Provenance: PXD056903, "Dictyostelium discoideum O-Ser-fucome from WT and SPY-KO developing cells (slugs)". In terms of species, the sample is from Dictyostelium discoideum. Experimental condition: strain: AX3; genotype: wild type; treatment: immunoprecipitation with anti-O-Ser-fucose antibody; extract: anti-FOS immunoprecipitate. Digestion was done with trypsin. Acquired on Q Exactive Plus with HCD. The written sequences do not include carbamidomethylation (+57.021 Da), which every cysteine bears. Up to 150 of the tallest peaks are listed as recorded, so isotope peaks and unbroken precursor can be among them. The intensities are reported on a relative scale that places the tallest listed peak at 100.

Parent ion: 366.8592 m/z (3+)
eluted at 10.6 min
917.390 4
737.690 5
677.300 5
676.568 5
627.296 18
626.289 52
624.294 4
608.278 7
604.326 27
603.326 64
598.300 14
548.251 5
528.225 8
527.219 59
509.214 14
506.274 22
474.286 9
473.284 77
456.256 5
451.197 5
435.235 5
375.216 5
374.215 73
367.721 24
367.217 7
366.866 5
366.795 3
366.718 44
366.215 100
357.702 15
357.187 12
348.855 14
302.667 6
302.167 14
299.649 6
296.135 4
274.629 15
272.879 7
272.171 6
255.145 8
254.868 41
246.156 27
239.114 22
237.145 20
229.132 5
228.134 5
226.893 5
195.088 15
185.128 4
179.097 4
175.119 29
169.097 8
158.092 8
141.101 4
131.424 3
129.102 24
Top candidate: THGSSGVVQAR
ID confidence: 99%
Lower-ranked matches: -
PTMs: none | Precursor error: -1.8 ppm | Matched intensity: 47% | Bond coverage: 7 of 10 | Protein: Large ribosomal subunit protein eL33 (rpl35a, Q55BN7) | Protein positions: 72-82 | Precursor neutral mass: 1097.556 Da | Order not fixed by the main ion series: T1-H2, S4-G6
Peak assignments: 158.092 is y1-17, 175.119 is y1, 179.097 is y3-17^2+, 195.088 is int HG, 228.134 is int VQ, 229.132 is y2-17, 237.145 is y4^2+, 239.114 is b2, 246.156 is y2, 296.135 is b3, 357.187 is y3-17, 374.215 is y3, 375.216 is y3 isotope, 456.256 is y4-17, 473.284 is y4, 474.286 is y4 isotope, 509.214 is b6-18, 527.219 is b6, 528.225 is b6 isotope, 608.278 is b7-18, 626.289 is b7, 627.296 is b7 isotope